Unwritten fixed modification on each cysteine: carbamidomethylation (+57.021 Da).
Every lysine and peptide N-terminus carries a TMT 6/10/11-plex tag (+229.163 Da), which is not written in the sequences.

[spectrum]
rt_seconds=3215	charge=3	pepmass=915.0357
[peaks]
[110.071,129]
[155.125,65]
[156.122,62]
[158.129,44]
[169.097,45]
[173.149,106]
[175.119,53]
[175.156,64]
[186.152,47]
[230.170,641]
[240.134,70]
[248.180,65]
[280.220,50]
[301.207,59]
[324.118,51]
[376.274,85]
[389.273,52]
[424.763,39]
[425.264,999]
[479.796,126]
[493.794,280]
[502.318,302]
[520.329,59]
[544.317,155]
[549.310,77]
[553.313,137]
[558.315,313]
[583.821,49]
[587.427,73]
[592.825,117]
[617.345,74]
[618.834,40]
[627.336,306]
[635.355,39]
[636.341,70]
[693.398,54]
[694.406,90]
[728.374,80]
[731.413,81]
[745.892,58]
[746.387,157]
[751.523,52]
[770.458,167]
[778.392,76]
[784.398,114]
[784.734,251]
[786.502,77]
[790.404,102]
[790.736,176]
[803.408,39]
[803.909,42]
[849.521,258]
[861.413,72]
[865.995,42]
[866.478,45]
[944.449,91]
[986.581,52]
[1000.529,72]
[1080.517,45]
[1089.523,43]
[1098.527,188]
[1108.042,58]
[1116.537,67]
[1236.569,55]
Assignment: unidentified

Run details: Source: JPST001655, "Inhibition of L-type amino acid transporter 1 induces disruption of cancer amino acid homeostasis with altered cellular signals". Source species: Homo sapiens. Experimental condition: material: biliary tract cancer cells; strain: KKU-100; time: 15 min; extract: Fe(III)-IMAC phosphopeptide enrichment. Protease used: trypsin. Tandem mass spectra were obtained on Q Exactive.